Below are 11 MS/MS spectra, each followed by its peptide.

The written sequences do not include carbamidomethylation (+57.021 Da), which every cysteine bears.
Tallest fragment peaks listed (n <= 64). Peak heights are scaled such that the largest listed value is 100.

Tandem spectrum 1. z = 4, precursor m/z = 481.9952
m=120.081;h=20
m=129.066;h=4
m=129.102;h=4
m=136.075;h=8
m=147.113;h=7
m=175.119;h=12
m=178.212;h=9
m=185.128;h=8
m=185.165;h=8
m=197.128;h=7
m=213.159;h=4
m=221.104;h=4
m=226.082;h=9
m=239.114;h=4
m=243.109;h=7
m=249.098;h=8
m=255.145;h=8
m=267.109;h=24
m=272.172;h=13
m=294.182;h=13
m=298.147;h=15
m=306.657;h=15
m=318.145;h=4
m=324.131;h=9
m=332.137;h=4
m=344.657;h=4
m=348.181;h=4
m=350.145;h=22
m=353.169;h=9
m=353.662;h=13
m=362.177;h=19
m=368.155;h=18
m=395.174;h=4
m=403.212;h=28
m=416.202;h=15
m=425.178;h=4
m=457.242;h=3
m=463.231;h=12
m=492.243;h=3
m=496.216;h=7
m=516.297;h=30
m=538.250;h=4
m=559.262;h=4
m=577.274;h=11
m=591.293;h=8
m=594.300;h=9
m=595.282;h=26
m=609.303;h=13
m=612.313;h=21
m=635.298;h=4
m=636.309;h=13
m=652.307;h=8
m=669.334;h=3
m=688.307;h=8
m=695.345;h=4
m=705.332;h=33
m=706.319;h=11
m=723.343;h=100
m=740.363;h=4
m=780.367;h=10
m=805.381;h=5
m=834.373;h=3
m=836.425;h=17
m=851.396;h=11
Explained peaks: 175.12 y1, 272.17 y2, 403.21 y3, 516.30 y4, 805.38 b6, 705.33 b12 2+, 255.15 y2-NH3, 609.30 y11-H2O 2+, 120.08 F immonium
Suggested sequence: KRFEEDFTGGELIMPR
Certainty: probable, 90%
Chemical formula: C85H133N23O26S
Taxon: Trichoplusia ni
Residues the ladder does not order: K1-D6, F7-L12

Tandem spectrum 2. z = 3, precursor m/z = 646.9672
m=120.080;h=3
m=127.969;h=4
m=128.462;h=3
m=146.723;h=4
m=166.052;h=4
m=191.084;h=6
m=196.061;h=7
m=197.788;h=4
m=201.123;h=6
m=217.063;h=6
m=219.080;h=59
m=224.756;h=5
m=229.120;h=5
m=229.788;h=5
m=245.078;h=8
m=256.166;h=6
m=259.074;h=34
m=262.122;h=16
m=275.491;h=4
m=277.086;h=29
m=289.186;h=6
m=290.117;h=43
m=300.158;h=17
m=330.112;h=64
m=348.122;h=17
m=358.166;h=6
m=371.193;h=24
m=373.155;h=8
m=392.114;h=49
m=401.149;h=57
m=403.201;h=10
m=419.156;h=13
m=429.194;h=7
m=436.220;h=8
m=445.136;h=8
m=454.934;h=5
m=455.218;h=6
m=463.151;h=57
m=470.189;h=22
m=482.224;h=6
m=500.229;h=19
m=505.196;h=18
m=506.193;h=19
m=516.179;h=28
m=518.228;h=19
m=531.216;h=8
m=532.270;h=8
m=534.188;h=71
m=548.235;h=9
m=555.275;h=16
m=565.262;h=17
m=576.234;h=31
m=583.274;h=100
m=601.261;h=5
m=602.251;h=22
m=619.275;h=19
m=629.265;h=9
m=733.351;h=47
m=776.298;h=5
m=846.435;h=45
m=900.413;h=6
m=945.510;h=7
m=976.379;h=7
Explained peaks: 289.19 y3, 532.27 y6, 733.35 y8, 846.44 y9, 945.51 y10, 245.08 b2, 506.19 b4, 201.12 y2-NH3, 358.17 y8-H2O 2+, 976.38 b9-H2O, 120.08 F immonium
Suggested sequence: EDNFNTAMAVLSNAGDAAK
Certainty: probable, 90%
Chemical formula: C80H127N23O31S
Residues the ladder does not order: E1-D2, N3-F4, N5-A9, S12-N13, A14-D16, A17-K19

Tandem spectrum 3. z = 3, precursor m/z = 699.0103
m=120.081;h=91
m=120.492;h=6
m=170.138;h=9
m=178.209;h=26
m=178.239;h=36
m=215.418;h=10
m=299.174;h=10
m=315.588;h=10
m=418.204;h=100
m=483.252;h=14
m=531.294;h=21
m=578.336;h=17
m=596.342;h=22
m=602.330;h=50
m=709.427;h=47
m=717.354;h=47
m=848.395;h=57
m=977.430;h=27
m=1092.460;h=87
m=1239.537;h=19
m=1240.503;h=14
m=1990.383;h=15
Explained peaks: 418.20 y4, 531.29 y5, 602.33 y6, 717.35 y7, 848.40 y8, 977.43 y9, 1092.46 y10, 1239.54 y11, 299.17 b3, 483.25 b5, 596.34 b6, 709.43 b7, 578.34 b6-H2O, 120.08 F immonium
Suggested sequence: QVAPSIIFFDEMDAIGGER
Certainty: secure, 99%
Chemical formula: C93H143N23O30S
Residues the ladder does not order: Q1-A3, P4-S5, G16-R19

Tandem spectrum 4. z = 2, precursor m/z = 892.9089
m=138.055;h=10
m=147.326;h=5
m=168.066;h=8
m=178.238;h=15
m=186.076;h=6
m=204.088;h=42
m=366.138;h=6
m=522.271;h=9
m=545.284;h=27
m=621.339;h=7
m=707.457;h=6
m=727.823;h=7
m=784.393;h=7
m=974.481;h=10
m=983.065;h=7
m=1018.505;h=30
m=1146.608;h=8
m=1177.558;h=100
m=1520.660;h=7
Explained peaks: 522.27 y4, 621.34 y5, 784.39 y6, 1018.51 y8
Suggested sequence: FTQDM[Oxidation]QPHYVYSPR
Certainty: probable, 90%
Chemical formula: C80H113N21O24S
Residues the ladder does not order: F1-Q6, P7-H8, Y11-R14

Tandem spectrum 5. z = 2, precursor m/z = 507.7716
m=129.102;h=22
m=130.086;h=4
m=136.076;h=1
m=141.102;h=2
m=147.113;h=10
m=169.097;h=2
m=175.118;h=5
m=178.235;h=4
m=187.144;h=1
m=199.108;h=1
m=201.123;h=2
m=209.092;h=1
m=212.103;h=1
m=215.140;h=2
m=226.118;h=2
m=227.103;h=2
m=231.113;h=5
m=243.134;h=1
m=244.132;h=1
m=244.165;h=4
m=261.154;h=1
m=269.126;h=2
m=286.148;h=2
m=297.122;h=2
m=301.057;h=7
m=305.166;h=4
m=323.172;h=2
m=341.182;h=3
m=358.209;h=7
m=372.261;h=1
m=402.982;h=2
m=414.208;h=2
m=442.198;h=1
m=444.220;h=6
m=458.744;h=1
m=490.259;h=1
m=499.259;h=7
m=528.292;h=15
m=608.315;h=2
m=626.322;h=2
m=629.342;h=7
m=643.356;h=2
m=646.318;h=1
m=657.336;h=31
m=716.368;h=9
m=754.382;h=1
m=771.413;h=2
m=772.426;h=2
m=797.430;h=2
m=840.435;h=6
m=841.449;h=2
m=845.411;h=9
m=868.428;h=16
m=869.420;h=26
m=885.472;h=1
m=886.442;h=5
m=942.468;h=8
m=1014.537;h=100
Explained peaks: 147.11 y1, 261.15 y2, 358.21 y3, 244.13 y4 2+, 643.36 y5, 528.29 b4, 657.34 b5, 754.38 b6, 868.43 b7, 129.10 y1-H2O, 130.09 y1-NH3, 341.18 y3-NH3, 626.32 y5-NH3, 231.11 a2, 629.34 a5, 840.44 a7, 499.26 precursor-NH3 2+, 1014.54 precursor
Suggested sequence: [Gln->pyro-Glu]-QFLREPNK
Certainty: secure, 98%
Chemical formula: C46H71N13O13
Residues the ladder does not order: Q1-L3

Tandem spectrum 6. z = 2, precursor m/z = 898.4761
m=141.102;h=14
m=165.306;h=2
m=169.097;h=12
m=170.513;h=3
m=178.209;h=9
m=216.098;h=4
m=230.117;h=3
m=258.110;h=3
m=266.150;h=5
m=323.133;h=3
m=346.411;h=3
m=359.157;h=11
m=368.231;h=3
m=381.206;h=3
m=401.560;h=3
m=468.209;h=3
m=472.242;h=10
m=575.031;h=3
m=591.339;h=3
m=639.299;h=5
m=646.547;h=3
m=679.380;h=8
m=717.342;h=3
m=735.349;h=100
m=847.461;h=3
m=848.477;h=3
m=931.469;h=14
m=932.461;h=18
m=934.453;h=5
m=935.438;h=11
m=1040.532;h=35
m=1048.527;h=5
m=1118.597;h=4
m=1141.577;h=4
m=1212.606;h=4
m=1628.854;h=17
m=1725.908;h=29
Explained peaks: 735.35 y6, 931.47 y8, 169.10 b2, 266.15 b3, 679.38 b8, 717.34 y6-H2O, 847.46 b10-H2O, 141.10 a2
Suggested sequence: APPAGTLASVPVPPCSFK
Certainty: probable, 90%
Chemical formula: C82H130N20O23S
Taxon: Trichoplusia ni
Residues the ladder does not order: A1-P2, A4-A8, S9-V10, P11-V12, P13-K18

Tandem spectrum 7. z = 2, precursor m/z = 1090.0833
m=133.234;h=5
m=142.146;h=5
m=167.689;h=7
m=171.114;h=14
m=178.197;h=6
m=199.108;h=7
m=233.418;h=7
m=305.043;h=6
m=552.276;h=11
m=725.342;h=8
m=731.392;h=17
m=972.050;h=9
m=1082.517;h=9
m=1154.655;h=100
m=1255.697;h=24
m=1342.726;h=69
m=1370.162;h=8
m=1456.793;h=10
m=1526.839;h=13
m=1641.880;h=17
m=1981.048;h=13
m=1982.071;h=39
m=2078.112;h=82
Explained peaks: 731.39 y7, 1154.66 y11, 1255.70 y12, 1342.73 y13, 1526.84 y15, 1641.88 y16, 1981.05 y19, 2078.11 y20, 199.11 b2, 171.11 a2
Suggested sequence: TPPLEDALSTPNLVGLSPTTR
Certainty: probable, 90%
Chemical formula: C95H159N25O33
Taxon: Trichoplusia ni
Residues the ladder does not order: P3-E5, A7-L8, P11-V14, G15-R21

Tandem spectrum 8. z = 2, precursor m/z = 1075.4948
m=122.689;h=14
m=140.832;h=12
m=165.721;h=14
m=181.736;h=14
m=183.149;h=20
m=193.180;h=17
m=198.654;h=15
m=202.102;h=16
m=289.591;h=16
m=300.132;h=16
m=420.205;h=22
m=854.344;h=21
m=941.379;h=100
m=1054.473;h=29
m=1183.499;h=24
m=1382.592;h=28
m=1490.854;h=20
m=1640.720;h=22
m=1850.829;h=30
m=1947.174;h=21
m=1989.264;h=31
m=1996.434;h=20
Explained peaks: 420.21 y3, 854.34 y7, 941.38 y8, 1054.47 y9, 1183.50 y10, 1382.59 y12, 1850.83 y16
Suggested sequence: WLPLEEAQEISGFDDMNR
Certainty: probable, 90%
Chemical formula: C94H140N24O32S
Taxon: Trichoplusia ni
Residues the ladder does not order: W1-L2, P3-E6, A7-Q8, G12-D15, M16-R18

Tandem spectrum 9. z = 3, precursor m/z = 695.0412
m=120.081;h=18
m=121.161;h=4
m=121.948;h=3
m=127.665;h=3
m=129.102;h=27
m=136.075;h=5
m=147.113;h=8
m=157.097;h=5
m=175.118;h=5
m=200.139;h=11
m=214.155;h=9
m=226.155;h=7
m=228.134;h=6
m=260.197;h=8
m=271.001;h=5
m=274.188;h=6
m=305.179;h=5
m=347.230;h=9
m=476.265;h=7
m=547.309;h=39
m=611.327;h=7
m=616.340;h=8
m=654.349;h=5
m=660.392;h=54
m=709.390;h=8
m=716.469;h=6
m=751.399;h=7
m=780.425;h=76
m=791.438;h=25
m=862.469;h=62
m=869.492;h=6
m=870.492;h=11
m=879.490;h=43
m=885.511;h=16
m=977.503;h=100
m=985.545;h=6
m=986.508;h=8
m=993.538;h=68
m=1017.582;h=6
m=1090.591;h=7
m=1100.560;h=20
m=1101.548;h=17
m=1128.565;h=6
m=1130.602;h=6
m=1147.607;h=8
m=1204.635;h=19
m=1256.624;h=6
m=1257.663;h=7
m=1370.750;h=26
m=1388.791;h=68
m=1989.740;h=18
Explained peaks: 147.11 y1, 260.20 y2, 347.23 y3, 476.27 y4, 547.31 y5, 660.39 y6, 791.44 y7, 862.47 y8, 977.50 y9, 1090.59 y10, 1204.64 y11, 226.16 b2, 709.39 b7, 780.43 b8, 879.49 b9, 993.54 b10, 611.33 b12 2+, 129.10 y1-H2O, 200.14 internal-NL-CO, 228.13 internal-NL
Suggested sequence: KPPPTTSAVNLDAMIAESLK
Certainty: secure, 99%
Chemical formula: C91H155N23O30S
Taxon: Trichoplusia ni
Residues the ladder does not order: K1-P2, P3-S7

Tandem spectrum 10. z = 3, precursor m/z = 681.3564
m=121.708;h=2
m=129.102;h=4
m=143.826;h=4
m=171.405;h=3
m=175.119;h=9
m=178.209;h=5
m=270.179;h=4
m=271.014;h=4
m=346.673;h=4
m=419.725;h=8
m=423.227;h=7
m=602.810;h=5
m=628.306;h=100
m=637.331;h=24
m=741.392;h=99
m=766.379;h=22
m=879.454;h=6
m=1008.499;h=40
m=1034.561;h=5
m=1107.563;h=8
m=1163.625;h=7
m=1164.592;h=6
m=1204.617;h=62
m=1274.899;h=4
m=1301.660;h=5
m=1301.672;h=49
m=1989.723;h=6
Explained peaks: 175.12 y1, 637.33 y5, 766.38 y6, 879.45 y7, 1008.50 y8, 1107.56 y9, 1204.62 y10, 602.81 y10 2+, 1301.67 y11, 628.31 b6, 741.39 b7, 419.73 b8 2+, 1034.56 b10, 1163.63 b11, 423.23 internal-DLPP
Suggested sequence: RGDIADLPPVEIEGYLER
Certainty: secure, 99%
Chemical formula: C90H144N24O30
Taxon: Trichoplusia ni
Residues the ladder does not order: R1-D6, G14-E17

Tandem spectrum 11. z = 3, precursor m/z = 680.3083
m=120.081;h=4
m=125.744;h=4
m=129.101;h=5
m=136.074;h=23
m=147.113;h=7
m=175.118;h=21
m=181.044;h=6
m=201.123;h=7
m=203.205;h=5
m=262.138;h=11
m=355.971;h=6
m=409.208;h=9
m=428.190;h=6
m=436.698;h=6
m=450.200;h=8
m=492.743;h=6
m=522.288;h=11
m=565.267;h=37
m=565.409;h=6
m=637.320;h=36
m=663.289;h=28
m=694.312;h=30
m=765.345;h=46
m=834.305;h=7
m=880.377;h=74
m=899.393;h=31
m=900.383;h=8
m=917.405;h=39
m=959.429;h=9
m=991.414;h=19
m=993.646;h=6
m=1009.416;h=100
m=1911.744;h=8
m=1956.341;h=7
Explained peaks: 175.12 y1, 565.27 y4, 694.31 y5, 765.35 y6, 880.38 y7, 1009.42 y8, 917.41 b8, 991.41 y8-H2O, 899.39 b8-H2O, 900.38 b8-NH3, 450.20 b8-H2O 2+, 201.12 internal-SL, 120.08 F immonium, 136.07 Y immonium
Suggested sequence: YSLHSQNSIEDAEFNER
Certainty: probable, 90%
Chemical formula: C86H127N25O33
Residues the ladder does not order: Y1-S8, F14-E16

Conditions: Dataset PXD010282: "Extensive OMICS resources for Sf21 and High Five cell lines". The study's record names Spodoptera frugiperda and Trichoplusia ni. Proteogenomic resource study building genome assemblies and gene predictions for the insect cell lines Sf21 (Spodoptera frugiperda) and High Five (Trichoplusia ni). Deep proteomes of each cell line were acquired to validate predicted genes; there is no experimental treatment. Proteins were subjected to digestion with trypsin. Peaks come from MaxQuant's processed lists, in which most multiply charged fragments are given as 1+.